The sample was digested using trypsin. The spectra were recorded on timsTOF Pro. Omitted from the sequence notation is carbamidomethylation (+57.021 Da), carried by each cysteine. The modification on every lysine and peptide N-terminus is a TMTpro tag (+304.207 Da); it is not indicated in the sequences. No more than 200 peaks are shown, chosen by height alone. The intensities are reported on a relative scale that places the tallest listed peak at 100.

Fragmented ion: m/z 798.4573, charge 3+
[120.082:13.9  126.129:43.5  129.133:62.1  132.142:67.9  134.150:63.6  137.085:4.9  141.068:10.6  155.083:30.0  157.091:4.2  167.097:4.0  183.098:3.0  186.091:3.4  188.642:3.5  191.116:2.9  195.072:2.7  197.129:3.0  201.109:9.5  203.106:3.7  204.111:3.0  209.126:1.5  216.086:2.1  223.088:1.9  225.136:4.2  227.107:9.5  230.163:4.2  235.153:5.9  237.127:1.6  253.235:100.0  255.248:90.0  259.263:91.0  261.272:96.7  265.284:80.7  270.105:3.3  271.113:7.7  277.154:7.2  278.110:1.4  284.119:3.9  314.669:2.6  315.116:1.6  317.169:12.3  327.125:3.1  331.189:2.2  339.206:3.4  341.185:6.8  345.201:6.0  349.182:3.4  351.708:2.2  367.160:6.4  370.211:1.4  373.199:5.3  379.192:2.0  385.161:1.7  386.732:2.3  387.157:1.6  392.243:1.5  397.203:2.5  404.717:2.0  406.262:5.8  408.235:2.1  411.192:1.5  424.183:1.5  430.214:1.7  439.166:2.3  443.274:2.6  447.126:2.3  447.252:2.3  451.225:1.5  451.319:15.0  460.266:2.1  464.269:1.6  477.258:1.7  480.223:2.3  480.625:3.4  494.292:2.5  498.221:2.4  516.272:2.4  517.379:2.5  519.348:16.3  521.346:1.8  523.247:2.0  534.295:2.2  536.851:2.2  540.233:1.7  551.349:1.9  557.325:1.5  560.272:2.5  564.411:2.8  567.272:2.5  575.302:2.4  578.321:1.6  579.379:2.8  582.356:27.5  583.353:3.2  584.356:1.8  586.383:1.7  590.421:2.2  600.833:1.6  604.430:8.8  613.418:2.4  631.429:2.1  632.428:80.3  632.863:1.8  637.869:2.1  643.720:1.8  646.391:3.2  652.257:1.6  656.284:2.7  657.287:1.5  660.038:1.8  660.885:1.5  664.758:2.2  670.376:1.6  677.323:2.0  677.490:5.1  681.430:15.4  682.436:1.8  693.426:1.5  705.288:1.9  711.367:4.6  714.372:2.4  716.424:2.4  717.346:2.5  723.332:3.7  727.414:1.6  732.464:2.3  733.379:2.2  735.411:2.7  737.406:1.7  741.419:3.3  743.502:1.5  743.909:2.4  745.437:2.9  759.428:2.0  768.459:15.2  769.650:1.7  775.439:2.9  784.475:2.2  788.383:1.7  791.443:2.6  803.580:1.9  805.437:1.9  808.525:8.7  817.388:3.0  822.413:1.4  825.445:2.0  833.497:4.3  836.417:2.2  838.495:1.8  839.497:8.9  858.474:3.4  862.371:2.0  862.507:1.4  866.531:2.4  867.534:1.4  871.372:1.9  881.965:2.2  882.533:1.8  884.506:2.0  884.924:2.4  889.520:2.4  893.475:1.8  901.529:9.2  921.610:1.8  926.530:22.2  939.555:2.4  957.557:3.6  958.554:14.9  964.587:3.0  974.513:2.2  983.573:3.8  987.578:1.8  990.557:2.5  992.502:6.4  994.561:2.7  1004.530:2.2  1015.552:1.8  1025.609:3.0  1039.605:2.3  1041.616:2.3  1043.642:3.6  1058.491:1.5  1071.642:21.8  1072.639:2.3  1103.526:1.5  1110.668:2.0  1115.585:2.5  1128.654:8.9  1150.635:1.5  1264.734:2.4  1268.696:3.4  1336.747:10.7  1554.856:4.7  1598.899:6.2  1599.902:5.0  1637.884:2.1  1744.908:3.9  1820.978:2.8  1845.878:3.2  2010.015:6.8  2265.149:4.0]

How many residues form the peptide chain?
Number of residues: 18.

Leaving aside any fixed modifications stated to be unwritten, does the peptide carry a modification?
No reportable modification.

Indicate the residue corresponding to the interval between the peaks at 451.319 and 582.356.
With a residue mass of 131.040, methionine (M) matches the gap of 131.037.

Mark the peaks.
632.43 -> b3, 132.14 -> reporter, 134.15 -> reporter, 129.13 -> reporter, 126.13 -> reporter, 582.36 -> y2, 926.53 -> y6, 1071.64 -> b8, 519.35 -> b2, 681.43 -> y3, 768.46 -> y4, 451.32 -> y1, 958.55 -> b7, 1336.75 -> b11-H2O, 901.53 -> b6, 1128.65 -> b9, 839.50 -> y5, 604.43 -> a3, 406.26 -> b1, 1554.86 -> b13, 1744.91 -> y15-NH3, 1043.64 -> a8, 994.56 -> y17++, 1072.64 -> b8 isotope, 1039.61 -> y7, 682.44 -> y3 isotope, 1150.64 -> y8-H2O

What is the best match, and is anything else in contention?
#1 TLIPGDGIGPEISASVMK [0.99]

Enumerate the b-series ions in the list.
b1, b2, b3, b6, b7, b8, b9 and b13.

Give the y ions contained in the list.
y1, y2, y3, y4, y5, y6, y7 and y17.

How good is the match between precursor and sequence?
Theory gives m/z 798.4584; the error is then -1.3 ppm.

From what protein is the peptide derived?
Isocitrate dehydrogenase [NAD] subunit, mitochondrial (Idh3a, A0A8C2M7Q8), residues 51 to 68 (other genes whose proteins hold it: 3).